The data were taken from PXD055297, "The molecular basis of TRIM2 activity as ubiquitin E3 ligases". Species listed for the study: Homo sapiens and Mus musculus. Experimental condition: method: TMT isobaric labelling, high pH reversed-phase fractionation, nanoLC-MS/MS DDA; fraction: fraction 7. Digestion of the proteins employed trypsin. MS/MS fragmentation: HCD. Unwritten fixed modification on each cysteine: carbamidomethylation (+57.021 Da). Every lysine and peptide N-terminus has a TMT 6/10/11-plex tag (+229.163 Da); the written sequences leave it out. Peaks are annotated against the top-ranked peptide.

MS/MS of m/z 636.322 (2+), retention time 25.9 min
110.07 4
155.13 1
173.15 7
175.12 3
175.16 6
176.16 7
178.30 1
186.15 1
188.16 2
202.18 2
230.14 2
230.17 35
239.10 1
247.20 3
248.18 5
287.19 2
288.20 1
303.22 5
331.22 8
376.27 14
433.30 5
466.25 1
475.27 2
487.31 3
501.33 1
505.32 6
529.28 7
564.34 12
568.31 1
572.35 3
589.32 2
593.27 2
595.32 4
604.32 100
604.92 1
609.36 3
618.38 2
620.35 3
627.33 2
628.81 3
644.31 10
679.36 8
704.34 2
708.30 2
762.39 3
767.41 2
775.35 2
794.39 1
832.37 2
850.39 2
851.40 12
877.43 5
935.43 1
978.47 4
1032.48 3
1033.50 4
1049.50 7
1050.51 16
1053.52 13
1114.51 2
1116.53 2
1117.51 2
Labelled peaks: 604.32 = precursor-CH4SO++ | 230.17 = cleaved tag | 376.27 = y1+ | 564.34 = y3+ | 644.31 = b4-CH4SO+ | 679.36 = y4+ | 331.22 = b1+ | 529.28 = b3-CH4SO+ | 877.43 = y6-CH4SO+ | 303.22 = a1+ | 433.30 = y2+ | 708.30 = b4+ | 832.37 = b6-CH4SO+ | 775.35 = b5-CH4SO+ | 593.27 = b3+ | 794.39 = y5+
Assignment: TM[+15.9949]DDMGK (0.99)
Modifications: oxidation on M2
Elemental formula: C46[13C]8H92N10[15N]2O18S2
Calculated monoisotopic mass: 1270.6303 Da
Matched intensity: 57%
Bond coverage: 6 of 6
Protein match: Amine oxidase [flavin-containing] A (Maoa, Q64133)
Position in protein: 130-136
Observed mass: 1270.629 Da
Stretches of unproven order: none